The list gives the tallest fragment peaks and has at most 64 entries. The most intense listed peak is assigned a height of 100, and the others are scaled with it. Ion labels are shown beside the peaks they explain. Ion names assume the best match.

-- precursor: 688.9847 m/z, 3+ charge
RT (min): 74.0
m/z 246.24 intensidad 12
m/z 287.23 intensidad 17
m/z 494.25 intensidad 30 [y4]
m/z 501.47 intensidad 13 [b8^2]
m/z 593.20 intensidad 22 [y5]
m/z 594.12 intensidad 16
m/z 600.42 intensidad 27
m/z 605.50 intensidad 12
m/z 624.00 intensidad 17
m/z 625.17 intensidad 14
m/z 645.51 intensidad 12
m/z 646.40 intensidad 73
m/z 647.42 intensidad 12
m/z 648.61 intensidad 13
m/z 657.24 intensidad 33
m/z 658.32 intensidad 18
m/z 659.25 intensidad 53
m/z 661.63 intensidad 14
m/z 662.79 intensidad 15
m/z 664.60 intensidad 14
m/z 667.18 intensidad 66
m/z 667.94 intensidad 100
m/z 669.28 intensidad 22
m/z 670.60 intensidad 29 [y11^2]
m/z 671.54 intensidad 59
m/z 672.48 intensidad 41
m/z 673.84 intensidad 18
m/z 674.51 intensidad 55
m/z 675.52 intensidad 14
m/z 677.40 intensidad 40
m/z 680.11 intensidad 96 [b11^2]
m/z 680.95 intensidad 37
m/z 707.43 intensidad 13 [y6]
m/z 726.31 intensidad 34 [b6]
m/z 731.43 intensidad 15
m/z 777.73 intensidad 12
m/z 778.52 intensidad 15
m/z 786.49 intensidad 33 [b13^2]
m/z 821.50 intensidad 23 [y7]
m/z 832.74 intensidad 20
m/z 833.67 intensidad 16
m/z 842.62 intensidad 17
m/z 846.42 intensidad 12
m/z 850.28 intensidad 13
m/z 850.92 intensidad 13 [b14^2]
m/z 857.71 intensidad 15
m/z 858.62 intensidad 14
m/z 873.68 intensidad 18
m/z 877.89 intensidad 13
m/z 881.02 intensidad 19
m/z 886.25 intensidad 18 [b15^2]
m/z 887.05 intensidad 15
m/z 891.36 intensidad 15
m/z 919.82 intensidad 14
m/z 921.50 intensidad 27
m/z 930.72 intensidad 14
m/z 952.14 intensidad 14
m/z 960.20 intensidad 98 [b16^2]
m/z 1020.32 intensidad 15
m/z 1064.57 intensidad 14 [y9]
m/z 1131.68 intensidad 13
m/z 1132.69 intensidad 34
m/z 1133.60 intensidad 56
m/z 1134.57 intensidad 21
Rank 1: HEPFTNFQDQNNVEAFK - 99%
Theoretical neutral mass: 2063.9337 Da; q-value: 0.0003; From protein: 1-pyrroline-5-carboxylate dehydrogenase 2 (putC, P94391); Species: Bacillus subtilis; Observed mass: 2063.932 Da; Stretches of unproven order: H1-N6, F7-Q8, D9-Q10

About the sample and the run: The sample was prepared from Bacillus subtilis subsp. subtilis str. 168. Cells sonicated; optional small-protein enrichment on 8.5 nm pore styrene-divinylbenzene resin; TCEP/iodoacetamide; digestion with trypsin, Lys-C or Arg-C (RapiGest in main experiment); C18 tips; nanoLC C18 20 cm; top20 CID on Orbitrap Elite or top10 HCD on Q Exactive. Conditions of this sample: strain: 168 trp+; material: cells; extract: Lys-C digest; method: LTQ Orbitrap Elite, CID. Peptides were generated by digestion with trypsin. Which fragmentation method? CID. Expect fragment mass errors of up to 0.5 m/z.